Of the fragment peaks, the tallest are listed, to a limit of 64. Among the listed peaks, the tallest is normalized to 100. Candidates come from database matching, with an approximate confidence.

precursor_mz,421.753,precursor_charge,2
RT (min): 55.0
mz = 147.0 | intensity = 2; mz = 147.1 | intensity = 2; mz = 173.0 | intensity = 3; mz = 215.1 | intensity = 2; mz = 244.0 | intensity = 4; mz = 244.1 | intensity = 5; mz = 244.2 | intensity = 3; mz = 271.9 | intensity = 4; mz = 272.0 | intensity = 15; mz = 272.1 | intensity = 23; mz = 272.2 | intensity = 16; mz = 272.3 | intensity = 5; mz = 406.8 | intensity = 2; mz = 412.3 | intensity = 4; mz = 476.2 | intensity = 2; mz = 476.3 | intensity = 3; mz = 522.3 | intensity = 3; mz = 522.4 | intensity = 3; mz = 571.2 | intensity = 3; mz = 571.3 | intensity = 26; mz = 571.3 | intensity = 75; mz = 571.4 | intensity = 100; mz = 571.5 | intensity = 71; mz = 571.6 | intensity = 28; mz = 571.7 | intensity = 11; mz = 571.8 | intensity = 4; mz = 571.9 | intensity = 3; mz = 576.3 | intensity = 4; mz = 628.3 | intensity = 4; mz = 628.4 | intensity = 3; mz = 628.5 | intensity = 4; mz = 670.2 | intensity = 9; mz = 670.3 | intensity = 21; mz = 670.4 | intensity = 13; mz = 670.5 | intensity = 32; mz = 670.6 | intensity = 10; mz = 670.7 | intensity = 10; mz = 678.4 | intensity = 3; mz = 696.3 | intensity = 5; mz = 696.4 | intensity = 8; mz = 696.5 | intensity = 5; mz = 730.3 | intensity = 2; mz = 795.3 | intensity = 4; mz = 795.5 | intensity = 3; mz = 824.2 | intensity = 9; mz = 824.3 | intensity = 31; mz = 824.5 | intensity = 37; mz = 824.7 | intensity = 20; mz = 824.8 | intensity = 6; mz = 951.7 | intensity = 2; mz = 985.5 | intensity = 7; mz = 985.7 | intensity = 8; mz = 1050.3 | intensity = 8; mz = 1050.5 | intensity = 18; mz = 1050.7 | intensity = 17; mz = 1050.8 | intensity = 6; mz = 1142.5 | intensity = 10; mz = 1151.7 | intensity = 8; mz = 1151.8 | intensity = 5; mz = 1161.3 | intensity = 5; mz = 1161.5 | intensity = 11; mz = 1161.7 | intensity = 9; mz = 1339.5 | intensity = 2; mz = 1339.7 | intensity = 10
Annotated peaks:
- 147.0: y1+
- 571.4: y5+
- 670.5: y6+
- 173.0: b2+
- 272.1: b3+
- 696.4: b7+
- 678.4: b7-H2O+
- 244.1: a3+
Suggested sequence: GDVPTLLK
Estimated confidence: high
Modifications: none
Formula: C38H67N9O12
Theoretical neutral mass: 841.4909 Da
Share of listed intensity explained: 22%
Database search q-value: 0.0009
Protein: IstB-like ATP binding family protein (TS59_0675, A0AAE2JTN0)
Measured neutral mass: 841.491 Da

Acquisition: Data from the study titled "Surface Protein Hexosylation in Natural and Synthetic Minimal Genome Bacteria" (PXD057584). The study covers Mycoplasmoides genitalium G37 and Mycoplasma mycoides subsp. capri str. GM12. Conditions of this sample: strain: JCVI-Syn3A; material: membrane-enriched cell fraction; genotype: synthetic minimal genome; medium: SP4 medium with 3 mg/mL maltose; time: stationary phase; extract: trypsin/Lys-C digest, C18 cleanup. Proteolysis was carried out with trypsin. Acquisition instrument: LTQ Orbitrap Velos Pro. The fragment scans are low resolution (about ±0.5 m/z).